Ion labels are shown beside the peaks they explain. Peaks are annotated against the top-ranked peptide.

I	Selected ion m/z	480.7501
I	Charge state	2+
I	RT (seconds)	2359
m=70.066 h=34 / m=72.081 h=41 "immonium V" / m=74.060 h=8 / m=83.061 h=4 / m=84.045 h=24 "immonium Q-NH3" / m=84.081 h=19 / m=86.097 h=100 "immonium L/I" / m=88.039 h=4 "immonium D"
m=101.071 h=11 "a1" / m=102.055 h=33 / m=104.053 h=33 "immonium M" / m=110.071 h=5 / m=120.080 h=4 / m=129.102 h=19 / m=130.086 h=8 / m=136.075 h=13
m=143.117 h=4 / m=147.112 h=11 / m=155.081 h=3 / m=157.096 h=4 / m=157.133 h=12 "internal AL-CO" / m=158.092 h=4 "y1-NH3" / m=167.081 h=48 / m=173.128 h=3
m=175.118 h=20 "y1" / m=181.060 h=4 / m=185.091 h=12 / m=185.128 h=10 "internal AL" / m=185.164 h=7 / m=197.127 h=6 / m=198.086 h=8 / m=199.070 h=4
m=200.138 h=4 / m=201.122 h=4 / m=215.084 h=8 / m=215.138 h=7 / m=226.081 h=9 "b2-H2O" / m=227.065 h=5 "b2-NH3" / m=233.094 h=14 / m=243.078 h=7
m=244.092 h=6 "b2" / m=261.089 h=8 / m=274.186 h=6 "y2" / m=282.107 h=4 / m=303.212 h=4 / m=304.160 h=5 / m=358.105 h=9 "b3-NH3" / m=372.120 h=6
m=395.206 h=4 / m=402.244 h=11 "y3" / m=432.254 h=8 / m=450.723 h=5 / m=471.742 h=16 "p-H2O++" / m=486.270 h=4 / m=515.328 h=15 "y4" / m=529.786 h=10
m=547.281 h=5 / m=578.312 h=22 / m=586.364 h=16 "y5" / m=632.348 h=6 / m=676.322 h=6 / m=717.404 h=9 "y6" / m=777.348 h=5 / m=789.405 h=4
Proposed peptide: QDMALQVR
Conf.: 99%
Also possible: nothing close
Calculated mass: 959.4859 Da; Error: -0.2 ppm; Intensity explained: 47%; Bonds covered: 6 of 7; From protein: Keratin, type II cytoskeletal 8-like (LOC115583920, A0A671XHD7); Organism: Sparus aurata; Observed mass: 959.486 Da; Order not fixed by the main ion series: Q1-D2
Likely also present: EMEMELEDERK (3+), giving y1 147.112, b2 261.089, y2 303.212, y3 432.254, y4 547.281, y5 676.322, y6 789.405

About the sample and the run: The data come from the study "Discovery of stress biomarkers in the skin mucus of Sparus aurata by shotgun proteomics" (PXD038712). The material is from Sparus aurata. Sample details: material: skin mucus; treatment: hypoxia. The digesting enzyme was trypsin. These spectra were measured on Q Exactive.